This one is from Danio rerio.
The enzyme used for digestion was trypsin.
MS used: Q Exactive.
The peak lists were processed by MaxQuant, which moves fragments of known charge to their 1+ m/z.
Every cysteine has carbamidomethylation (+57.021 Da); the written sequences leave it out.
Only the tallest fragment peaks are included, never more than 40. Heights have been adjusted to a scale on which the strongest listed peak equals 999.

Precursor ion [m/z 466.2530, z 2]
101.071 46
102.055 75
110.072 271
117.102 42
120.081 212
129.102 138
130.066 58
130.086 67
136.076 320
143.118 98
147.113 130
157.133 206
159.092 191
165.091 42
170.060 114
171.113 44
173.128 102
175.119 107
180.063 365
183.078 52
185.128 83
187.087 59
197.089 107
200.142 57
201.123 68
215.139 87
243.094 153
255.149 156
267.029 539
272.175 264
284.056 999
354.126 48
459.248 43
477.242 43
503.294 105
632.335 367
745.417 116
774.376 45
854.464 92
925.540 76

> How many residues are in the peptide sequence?
Residue count: 8.

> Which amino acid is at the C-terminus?
It is arginine (R).

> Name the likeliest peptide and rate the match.
1. WIEAVTGR - 98%

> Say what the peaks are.
102.055 (imm. E), 159.092 (imm. W), 175.119 (y1), 272.175 (a2), 503.294 (y5), 632.335 (y6), 745.417 (y7)

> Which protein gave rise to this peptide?
LIM and calponin homology domains-containing protein 1a isoform X1 (limch1a, A0AB32TKX9), residues 32 to 39 (other genes whose proteins hold it: 1).

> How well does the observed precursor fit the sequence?
The calculated m/z comes out at 466.2534, for an error of -0.9 ppm.

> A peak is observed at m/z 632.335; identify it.
That peak, m/z 632.335, is y6: the last 6 residues (EAVTGR), charge 1+.

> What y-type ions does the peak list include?
y1, y5, y6 and y7.